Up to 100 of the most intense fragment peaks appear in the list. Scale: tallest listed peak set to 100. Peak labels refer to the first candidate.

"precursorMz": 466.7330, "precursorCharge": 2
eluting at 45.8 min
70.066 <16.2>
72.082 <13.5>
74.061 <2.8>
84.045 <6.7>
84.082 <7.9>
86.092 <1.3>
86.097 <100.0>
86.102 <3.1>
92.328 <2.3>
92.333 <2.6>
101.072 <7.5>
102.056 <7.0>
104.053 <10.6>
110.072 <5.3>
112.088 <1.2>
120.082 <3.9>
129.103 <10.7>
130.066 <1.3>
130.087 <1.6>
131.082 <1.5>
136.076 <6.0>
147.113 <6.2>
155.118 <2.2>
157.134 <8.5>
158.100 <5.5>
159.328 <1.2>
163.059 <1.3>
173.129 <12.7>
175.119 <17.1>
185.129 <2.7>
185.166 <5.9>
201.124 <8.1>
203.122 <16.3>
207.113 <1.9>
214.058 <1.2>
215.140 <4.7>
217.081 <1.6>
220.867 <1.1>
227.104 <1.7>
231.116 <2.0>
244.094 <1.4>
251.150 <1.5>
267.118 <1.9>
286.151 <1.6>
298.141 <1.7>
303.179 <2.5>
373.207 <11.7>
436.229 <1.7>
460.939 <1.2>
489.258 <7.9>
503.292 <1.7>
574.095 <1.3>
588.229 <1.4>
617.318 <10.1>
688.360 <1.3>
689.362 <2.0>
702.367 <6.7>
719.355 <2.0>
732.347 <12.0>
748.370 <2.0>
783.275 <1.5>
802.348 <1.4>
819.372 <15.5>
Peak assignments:
mz,ion
175.119,y1
303.179,y2
489.258,y3
617.318,y4
732.347,y5
819.372,y6
201.124,b2
286.151,y2-NH3
802.348,y6-NH3
298.141,b3-H2O
173.129,a2
244.094,int. DQ
84.045,immonium Q-NH3
86.097,immonium L/I
101.072,immonium Q
112.088,immonium R-NH3
Ranked matches:
* LSDQWQR, probability 0.99
PTMs: none
Theoretical neutral mass: 931.4512 Da
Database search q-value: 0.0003
Species: Mus musculus
Order not shown by the fragments: none

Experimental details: Source organism: Mus musculus. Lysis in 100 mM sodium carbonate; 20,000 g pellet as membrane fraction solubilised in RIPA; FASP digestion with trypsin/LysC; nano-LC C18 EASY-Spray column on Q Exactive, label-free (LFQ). Sample conditions: strain: RENCA; tumor type: renal cancer; extract: membrane-enriched fraction. Proteins were digested with trypsin. Mass spectrometer Q Exactive, fragmentation HCD.